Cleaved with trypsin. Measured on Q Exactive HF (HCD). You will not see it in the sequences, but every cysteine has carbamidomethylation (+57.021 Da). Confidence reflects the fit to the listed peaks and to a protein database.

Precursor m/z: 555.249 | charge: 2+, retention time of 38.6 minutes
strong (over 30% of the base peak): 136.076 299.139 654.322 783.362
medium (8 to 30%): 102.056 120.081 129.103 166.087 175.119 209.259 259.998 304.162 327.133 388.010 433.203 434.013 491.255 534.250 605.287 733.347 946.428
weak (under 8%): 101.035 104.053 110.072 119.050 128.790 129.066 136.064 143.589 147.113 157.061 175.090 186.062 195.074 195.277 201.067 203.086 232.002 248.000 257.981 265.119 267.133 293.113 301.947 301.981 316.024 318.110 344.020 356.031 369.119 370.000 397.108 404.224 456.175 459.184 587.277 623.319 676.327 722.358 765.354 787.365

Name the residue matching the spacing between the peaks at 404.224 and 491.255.
The gap amounts to 87.031; the matching residue is serine (S) at residue mass 87.032.

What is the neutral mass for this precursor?
Take the m/z, subtract 1.00728, multiply what remains by 2, and you get 1108.483 Da.

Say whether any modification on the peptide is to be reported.
No modification to report.

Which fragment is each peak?
175.12 (y1); 404.22 (y3); 491.26 (y4); 654.32 (y5); 783.36 (y6); 946.43 (y7); 327.13 (b2); 456.18 (b3); 765.35 (y6-H2O); 299.14 (a2); 265.12 (internal-YE-CO); 293.11 (internal-YE); 102.06 (imm E); 136.08 (imm Y)

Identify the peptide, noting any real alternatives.
- YYEYSTQR: confident

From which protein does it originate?
Coatomer subunit alpha-1 (At1g62020, Q94A40), residues 342 to 349 (shared; other genes: 3).

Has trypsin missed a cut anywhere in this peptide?
There are none.

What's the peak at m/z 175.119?
mz=175.119; ion=y1; description=the last residue (R), charge 1+

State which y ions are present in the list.
y1, y3, y4, y5, y6 and y7.